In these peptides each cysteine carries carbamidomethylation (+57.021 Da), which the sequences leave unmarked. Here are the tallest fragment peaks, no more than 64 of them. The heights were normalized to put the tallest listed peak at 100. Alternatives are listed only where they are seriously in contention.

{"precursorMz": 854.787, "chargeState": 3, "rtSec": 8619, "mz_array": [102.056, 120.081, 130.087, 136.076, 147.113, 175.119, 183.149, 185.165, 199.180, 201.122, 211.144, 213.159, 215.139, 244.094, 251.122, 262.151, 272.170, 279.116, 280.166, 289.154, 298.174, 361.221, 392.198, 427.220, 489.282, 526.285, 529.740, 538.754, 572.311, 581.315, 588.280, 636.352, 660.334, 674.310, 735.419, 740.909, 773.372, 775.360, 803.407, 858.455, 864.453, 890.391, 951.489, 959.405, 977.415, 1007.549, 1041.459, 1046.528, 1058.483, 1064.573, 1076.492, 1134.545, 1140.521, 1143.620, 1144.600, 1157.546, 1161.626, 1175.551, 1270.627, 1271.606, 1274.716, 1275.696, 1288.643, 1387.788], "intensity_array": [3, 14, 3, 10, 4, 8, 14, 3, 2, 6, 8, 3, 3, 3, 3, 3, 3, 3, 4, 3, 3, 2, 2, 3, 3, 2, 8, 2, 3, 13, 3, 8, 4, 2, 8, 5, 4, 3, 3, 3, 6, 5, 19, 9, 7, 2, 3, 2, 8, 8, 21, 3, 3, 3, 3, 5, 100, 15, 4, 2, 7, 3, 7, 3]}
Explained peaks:
102.056: imm. E
120.081: imm. F
175.119: y1
183.149: IP-CO internal
185.165: VL-CO internal
201.122: LS internal
211.144: IP internal
213.159: VL internal
262.151: y2
280.166: PLS-H2O internal
289.154: b2
298.174: PLS internal
361.221: y3
427.220: PLSE internal
489.282: y4
526.285: PLSEV internal
529.740: b9-H2O²⁺
538.754: b9²⁺
572.311: y10-H2O²⁺
581.315: y10²⁺
588.280: b10²⁺
636.352: y5
660.334: b5
735.419: y6
775.360: b6
864.453: y7
890.391: b7
951.489: y8
959.405: b8-H2O
977.415: b8
1058.483: b9-H2O
1064.573: y9
1076.492: b9
1143.620: y10-H2O
1144.600: y10-NH3
1157.546: b10-H2O
1161.626: y10
1175.551: b10
1270.627: b11-H2O
1271.606: b11-NH3
1274.716: y11
1288.643: b11
1387.788: y12
ID: (fo)-FLNKEDDSVVLIPLSEVFQVSR (80%)
Neutral mass: 2561.339 Da

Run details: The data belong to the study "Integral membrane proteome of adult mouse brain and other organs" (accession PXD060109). Sample origin: Mus musculus. Sample conditions: genotype: wild type; material: skeletal muscle; extract: integral membrane fraction (carbonate-extracted); time: adult. The sample was digested using trypsin.